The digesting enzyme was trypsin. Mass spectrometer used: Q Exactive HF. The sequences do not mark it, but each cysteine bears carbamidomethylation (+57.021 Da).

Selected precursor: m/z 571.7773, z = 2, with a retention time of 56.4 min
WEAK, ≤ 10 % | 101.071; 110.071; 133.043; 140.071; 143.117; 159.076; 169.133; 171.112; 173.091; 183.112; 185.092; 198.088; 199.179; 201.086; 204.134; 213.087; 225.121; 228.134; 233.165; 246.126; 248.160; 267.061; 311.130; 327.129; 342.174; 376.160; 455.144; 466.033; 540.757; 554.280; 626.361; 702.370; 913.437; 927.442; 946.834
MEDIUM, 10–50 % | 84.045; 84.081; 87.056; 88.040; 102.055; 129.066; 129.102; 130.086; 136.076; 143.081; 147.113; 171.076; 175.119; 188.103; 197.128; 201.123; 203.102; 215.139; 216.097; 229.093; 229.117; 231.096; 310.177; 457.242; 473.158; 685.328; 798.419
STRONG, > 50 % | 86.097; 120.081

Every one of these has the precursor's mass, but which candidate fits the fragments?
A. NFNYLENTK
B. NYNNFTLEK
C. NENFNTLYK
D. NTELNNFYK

Option D, NTELNNFYK.

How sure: 98%
Fragment annotation:
147.113: y1+
310.177: y2+
457.242: y3+
685.328: y5+
798.419: y6+
927.442: y7+
216.097: b2+
129.102: y1-H2O+
130.086: y1-NH3+
198.088: b2-H2O+
327.129: b3-H2O+
87.056: a1+
188.103: a2+
203.102: TE-CO internal
213.087: TE-H2O internal
228.134: LN internal
229.093: NN internal
231.096: TE internal
342.174: LNN internal
376.160: NNF internal
84.045: E-H2O immonium
84.081: K-NH3 immonium
86.097: L/I immonium
102.055: E immonium
120.081: F immonium
136.076: Y immonium